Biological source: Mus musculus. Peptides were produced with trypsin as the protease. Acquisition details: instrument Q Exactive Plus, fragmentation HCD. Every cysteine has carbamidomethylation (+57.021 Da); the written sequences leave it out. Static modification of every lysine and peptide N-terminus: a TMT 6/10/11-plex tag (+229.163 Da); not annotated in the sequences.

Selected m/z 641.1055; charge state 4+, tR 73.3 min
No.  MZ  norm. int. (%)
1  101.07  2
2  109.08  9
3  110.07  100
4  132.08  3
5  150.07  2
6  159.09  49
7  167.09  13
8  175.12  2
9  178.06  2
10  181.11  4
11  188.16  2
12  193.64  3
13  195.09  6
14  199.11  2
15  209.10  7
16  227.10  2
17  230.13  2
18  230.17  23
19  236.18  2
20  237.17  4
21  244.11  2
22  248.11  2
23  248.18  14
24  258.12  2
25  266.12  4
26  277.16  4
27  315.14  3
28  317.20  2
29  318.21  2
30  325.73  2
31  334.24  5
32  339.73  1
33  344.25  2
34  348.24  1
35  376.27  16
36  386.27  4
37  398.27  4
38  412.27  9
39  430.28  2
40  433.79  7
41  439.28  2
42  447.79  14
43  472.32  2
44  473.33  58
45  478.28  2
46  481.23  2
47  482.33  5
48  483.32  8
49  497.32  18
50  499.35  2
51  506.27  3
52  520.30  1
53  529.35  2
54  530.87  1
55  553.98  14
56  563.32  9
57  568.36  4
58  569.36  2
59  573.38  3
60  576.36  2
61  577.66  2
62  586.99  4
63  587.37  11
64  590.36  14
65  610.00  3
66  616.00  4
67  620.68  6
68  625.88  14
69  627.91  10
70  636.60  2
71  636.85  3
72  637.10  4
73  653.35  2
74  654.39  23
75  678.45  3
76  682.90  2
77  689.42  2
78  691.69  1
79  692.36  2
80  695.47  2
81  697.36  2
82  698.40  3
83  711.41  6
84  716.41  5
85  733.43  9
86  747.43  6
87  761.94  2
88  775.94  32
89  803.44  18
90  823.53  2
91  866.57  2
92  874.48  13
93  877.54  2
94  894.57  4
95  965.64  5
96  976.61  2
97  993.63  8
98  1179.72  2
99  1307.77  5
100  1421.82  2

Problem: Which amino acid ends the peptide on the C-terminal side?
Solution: Lysine, written K.

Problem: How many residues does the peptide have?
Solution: The peptide has 19 residues.

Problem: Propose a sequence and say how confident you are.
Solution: RIPVQAVWAGWGHASENPK (0.99)

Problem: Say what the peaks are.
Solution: Q immonium = 101.07, H immonium = 110.07, W immonium = 159.09, GH-CO internal = 167.09, HA-CO internal = 181.11, b1 2+ = 193.64, GH internal = 195.09, HA internal = 209.10, WA-CO internal = 230.13, cleaved tag = 230.17, y2 2+ = 237.17, GW internal = 244.11, WA internal = 258.12, GHA internal = 266.12, WAG internal = 315.14, b4-NH3 2+ = 339.73, b4 2+ = 348.24, y1 = 376.27, b1 = 386.27, b5 2+ = 412.27, b6-NH3 2+ = 439.28, b6 2+ = 447.79, y2 = 473.33, b2-NH3 = 482.33, b7 2+ = 497.32, b2 = 499.35, y7 2+ = 506.27, b13 3+ = 563.32, y3-H2O = 569.36, b14 3+ = 586.99, y3 = 587.37, b8 2+ = 590.36, b15 3+ = 616.00, b9 2+ = 625.88, precursor-H2O 4+ = 636.60, precursor-NH3 4+ = 636.85, precursor-NH3 4+ 13C = 637.10, b10 2+ = 654.39, b4-NH3 = 678.45, b4 = 695.47, y4-H2O = 698.40, y4 = 716.41, b11 2+ = 747.43, b12 2+ = 775.94, y5 = 803.44, b5 = 823.53, a6 = 866.57, y6 = 874.48, b6-NH3 = 877.54, b6 = 894.57, a7 = 965.64, b7-NH3 = 976.61, b7 = 993.63, b8 = 1179.72, b10 = 1307.77

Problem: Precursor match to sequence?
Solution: m/z (calc) = 641.1090; error = -5.4 ppm.

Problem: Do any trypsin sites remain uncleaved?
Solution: 1 found, after R1.

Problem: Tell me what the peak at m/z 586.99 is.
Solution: Assignment for m/z 586.99: b14 3+, i.e. the first 14 residues (RIPVQAVWAGWGHA), charge 3+.